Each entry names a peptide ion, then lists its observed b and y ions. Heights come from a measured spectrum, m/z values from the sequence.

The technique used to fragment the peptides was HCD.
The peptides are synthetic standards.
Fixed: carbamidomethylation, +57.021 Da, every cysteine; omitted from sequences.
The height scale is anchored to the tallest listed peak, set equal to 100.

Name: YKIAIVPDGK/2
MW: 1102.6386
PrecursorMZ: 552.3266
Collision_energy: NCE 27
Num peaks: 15
147.113 3 y1
204.134 24 y2
292.166 73 b2
319.161 2 y3
405.250 32 b3
416.214 60 y4
470.795 20 y9^2
476.287 11 b4
515.282 23 y5
589.371 10 b5
628.366 21 y6
688.439 13 b6
699.404 63 y7
812.488 100 y8
900.519 8 b8

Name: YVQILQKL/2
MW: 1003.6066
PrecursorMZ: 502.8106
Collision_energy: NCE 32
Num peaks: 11
132.102 57 y1
251.173 6 y4^2
260.197 100 y2
263.139 57 b2
388.255 42 y3
391.198 65 b3
501.340 65 y4
504.282 15 b4
614.424 62 y5
617.366 12 b5
742.482 97 y6

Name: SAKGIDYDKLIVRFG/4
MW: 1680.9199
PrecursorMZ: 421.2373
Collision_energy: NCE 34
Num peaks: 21
159.076 12 b2
223.108 6 y2
286.656 3 b6^2
287.171 4 b3
344.193 20 b4
379.209 29 y3
416.774 14 y7^2
457.277 14 b5
474.287 12 y8^2
478.277 100 y4
555.819 10 y9^2
572.304 10 b6
591.361 95 y5
613.332 10 y10^2
698.385 14 y12^2
704.445 65 y6
832.540 9 y7
850.394 5 b8
947.567 10 y8
978.489 3 b9
1225.658 3 y10

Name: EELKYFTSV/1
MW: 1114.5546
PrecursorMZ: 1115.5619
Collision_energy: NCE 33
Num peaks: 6
259.092 100 b2
372.177 30 b3
500.271 13 b4
663.335 70 b5
744.393 14 y6
810.403 28 b6

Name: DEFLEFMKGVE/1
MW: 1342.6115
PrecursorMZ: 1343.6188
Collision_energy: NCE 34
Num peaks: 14
148.060 4 y1
245.077 39 b2
392.145 100 b3
432.245 70 y4
505.229 47 b4
563.286 39 y5
634.272 80 b5
710.354 17 y6
781.340 49 b6
839.397 8 y7
912.381 7 b7
952.481 6 y8
1097.497 37 b9
1196.566 18 b10

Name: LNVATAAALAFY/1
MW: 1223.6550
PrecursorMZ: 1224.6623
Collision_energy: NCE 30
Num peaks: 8
327.203 55 b3
398.240 32 b4
499.287 47 b5
570.325 45 b6
641.362 62 b7
712.399 100 b8
825.483 37 b9
896.520 25 b10

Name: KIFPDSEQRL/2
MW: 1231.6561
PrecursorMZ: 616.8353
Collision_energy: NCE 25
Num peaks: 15
242.186 18 b2
389.255 39 b3
416.262 14 y3
422.712 15 y7^2
496.246 60 y8^2
545.304 2 y4
551.288 5 b9^2
552.788 2 y9^2
601.334 9 b5
632.336 18 y5
747.363 5 y6
817.409 6 b7
844.416 100 y7
991.484 76 y8
1104.568 24 y9

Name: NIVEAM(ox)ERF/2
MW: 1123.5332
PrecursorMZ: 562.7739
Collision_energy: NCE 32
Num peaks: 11
166.086 6 y1
228.134 53 b2
322.187 6 y2
327.203 13 b3
335.155 1 y5^2
449.210 2 y7^2
451.230 6 y3
598.265 7 y4
669.302 31 y5
798.345 57 y6
897.413 100 y7